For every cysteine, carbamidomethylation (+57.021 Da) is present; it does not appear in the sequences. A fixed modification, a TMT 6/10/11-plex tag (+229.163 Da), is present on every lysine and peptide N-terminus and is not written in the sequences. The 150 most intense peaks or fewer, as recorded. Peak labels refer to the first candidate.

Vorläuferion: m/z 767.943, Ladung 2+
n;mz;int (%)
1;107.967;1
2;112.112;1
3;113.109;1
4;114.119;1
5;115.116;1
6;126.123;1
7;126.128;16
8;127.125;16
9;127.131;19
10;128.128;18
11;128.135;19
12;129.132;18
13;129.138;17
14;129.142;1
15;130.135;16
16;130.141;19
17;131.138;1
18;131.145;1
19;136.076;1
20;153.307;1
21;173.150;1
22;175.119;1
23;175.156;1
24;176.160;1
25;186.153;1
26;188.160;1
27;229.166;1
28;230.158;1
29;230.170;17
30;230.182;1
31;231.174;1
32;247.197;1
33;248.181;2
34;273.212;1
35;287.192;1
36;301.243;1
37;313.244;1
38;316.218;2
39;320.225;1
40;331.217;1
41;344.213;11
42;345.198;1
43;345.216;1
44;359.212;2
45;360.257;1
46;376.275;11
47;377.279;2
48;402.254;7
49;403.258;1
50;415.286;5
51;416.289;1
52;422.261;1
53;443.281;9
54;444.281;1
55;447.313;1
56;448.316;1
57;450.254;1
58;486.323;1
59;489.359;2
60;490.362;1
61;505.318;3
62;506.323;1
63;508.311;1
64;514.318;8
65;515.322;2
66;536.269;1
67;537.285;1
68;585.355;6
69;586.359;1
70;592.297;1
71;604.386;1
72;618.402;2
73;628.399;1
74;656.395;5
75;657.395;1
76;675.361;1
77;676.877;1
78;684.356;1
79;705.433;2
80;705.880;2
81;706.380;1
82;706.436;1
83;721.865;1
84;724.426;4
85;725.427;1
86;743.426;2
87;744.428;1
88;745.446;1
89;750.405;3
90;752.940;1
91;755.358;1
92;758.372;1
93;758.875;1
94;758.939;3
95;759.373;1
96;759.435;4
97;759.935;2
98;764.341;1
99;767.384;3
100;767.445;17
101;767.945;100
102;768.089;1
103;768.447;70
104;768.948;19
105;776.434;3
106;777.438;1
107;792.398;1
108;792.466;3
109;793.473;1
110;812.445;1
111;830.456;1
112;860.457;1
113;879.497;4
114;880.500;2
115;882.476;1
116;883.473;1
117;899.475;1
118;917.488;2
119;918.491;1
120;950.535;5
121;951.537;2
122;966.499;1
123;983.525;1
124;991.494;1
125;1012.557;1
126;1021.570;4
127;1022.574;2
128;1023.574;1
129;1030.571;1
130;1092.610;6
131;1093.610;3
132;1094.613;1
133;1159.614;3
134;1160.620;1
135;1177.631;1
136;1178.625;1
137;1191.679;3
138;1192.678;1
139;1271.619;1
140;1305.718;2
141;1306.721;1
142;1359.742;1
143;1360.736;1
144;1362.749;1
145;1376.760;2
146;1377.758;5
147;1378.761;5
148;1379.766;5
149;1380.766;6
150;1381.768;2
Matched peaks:
376.275 → y1+
505.318 → y2+
618.402 → y3+
705.433 → y4+
792.466 → y5+
879.497 → y6+
950.535 → y7+
1021.570 → y8+
1092.610 → y9+
1191.679 → y10+
344.213 → b1+
443.281 → b2+
514.318 → b3+
585.355 → b4+
656.395 → b5+
743.426 → b6+
830.456 → b7+
917.488 → b8+
1030.571 → b9+
1159.614 → b10+
812.445 → b7-H2O+
899.475 → b8-H2O+
1012.557 → b9-H2O+
316.218 → a1+
415.286 → a2+
486.323 → a3+
628.399 → a5+
758.939 → precursor-H2O++
759.435 → precursor-NH3++
767.945 → precursor++
230.170 → cleaved tag
126.123 → tag reporter
126.128 → tag reporter
127.125 → tag reporter
127.131 → tag reporter
128.128 → tag reporter
128.135 → tag reporter
129.132 → tag reporter
129.138 → tag reporter
129.142 → tag reporter
130.135 → tag reporter
130.141 → tag reporter
131.138 → tag reporter
131.145 → tag reporter
231.174 → cleaved tag isotope
345.216 → b1+ isotope
377.279 → y1+ isotope
416.289 → a2+ isotope
444.281 → b2+ isotope
506.323 → y2+ isotope
515.322 → b3+ isotope
586.359 → b4+ isotope
657.395 → b5+ isotope
706.436 → y4+ isotope
744.428 → b6+ isotope
759.935 → precursor-NH3++ isotope
768.447 → precursor++ isotope
768.948 → precursor++ 2nd isotope
793.473 → y5+ isotope
880.500 → y6+ isotope
918.491 → b8+ isotope
951.537 → y7+ isotope
1022.574 → y8+ isotope
1023.574 → y8+ 2nd isotope
1093.610 → y9+ isotope
1094.613 → y9+ 2nd isotope
1160.620 → b10+ isotope
1192.678 → y10+ isotope
Peptide: NVAAASSSLEK
Chance of being right: 99%
Intensity explained: 81%
Protein match: Skeletal muscle actin 1 (ActSK1, A0A0B5J9E4)
Observed mass: 1533.871 Da
Order not fixed by the main ion series: none

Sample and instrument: Sample from Eriocheir sinensis. Sample details: material: androgenic gland. The protease here was trypsin. Note that the data were acquired on Q Exactive HF with HCD fragmentation.